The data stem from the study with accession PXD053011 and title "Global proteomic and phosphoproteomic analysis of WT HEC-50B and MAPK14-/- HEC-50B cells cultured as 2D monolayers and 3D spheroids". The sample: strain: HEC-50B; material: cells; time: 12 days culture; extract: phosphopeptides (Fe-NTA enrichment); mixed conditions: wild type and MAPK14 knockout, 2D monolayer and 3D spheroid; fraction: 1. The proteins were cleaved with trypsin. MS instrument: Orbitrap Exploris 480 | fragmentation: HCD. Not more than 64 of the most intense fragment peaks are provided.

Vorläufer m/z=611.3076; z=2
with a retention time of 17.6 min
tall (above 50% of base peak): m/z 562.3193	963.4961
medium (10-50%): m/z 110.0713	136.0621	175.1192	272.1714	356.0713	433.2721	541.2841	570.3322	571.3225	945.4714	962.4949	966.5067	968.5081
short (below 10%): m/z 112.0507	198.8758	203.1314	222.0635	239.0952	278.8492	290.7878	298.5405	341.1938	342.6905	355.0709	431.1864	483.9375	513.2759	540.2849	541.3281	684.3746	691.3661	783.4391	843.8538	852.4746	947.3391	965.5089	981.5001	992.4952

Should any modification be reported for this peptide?
Yes. Modification(s): a TMTpro tag on the N-terminus and phosphorylation on S5.

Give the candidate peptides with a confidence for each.
[+304.2071]-QHNVS[+79.9663]PR [0.99]

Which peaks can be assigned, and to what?
m/z 175.1192: y1 +R
m/z 272.1714: y2 +P
m/z 433.2721: b1 +[+304.2071]-Q
m/z 570.3322: b2 +H
m/z 684.3746: b3 +N
m/z 783.4391: b4 +V
m/z 341.1938: y3-H3PO4
m/z 691.3661: y6-H3PO4
m/z 562.3193: prec-H3PO4++
m/z 110.0713: imm. H